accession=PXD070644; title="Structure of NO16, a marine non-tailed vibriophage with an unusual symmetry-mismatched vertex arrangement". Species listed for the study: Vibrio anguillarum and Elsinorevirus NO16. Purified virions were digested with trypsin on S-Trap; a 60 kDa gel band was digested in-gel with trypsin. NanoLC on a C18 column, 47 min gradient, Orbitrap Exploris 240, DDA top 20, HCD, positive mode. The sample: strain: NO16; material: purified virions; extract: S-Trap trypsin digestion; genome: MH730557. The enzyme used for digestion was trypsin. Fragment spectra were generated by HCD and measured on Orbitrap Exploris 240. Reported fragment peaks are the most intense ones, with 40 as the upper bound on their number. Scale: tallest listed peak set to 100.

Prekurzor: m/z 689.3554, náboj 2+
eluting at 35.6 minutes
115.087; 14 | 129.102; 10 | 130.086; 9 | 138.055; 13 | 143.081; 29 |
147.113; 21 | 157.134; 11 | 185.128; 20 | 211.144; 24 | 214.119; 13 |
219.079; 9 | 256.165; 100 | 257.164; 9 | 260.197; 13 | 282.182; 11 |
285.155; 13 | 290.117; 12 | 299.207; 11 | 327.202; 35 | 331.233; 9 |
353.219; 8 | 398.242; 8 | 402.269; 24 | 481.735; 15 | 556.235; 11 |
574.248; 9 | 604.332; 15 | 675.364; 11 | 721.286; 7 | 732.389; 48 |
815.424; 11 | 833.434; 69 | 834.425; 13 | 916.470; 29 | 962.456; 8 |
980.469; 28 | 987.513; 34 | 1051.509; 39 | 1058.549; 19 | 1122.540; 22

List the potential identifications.
AALAAM[+15.9949]TGASDAAIK, probability 99%

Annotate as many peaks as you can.
a2 115.087
y1-H2O 129.102
y1-NH3 130.086
b2 143.081
y1 147.113
internal AL-CO 157.134
internal AL 185.128
internal AM[+15.9949] 219.079
b3 256.165
y2 260.197
internal AAM[+15.9949] 290.117
a4 299.207
b4 327.202
y3 331.233
b5 398.242
y4 402.269
y10-H2O++ 481.735
y6 604.332
y7 675.364
y8 732.389
y9-H2O 815.424
y9 833.434
y10-CH4SO 916.470
y10-H2O 962.456
y10 980.469
y11-CH4SO 987.513
y11 1051.509
y12-CH4SO 1058.549
y12 1122.540

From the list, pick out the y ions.
y1, y2, y3, y4, y6, y7, y8, y9, y10, y11 and y12.